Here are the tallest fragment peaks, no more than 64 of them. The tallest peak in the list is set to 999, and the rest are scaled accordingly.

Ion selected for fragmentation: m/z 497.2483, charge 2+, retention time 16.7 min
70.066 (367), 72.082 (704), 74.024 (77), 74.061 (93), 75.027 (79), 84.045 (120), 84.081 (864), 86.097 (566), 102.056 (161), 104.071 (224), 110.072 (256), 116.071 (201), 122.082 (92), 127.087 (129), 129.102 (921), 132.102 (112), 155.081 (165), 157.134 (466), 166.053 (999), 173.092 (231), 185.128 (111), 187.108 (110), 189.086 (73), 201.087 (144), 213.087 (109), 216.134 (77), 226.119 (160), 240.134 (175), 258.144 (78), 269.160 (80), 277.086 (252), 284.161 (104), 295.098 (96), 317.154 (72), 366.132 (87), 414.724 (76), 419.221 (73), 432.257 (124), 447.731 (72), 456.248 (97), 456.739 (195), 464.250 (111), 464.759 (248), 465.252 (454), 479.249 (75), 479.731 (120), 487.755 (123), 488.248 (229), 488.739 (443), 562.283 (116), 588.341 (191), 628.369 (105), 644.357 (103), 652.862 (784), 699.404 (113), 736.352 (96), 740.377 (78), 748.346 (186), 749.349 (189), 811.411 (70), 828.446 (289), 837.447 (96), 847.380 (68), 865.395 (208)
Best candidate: KEKLEAEM(+15.99) [99%]
Modified residues: oxidation on M8 | Precursor mass error: -2.8 ppm | Share of listed intensity explained: 41% | Order not shown by the fragments: K3-E5
Interpreted peaks: Imm-E-H2O = 84.045, Imm-K-NH3 = 84.081, Imm-L/I = 86.097, Imm-E = 102.056, y1 = 166.053, b2-H2O = 240.134, b2 = 258.144, y2-H2O = 277.086, y2 = 295.098, y3 = 366.132, b7^2 = 414.724, precursor-CH4SO^2 = 465.252, precursor-H2O^2 = 488.248, precursor-NH3^2 = 488.739, b5 = 628.369, b6 = 699.404, y6 = 736.352, b7-NH3 = 811.411, b7 = 828.446, y7-H2O = 847.380, y7 = 865.395

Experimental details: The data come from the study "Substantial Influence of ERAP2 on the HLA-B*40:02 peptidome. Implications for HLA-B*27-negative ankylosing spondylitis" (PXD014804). The sample under study is from Homo sapiens. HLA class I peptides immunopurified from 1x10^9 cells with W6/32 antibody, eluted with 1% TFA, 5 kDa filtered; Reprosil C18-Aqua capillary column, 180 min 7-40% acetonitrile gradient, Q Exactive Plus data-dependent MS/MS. Experimental condition: strain: HMy2.C1R transfected with HLA-B*40:02; material: B lymphoblastoid cells; extract: HLA class I-bound peptides (W6/32 immunoaffinity, acid elution). These are peptides measured without any protease digest. Precursor fragmentation: HCD.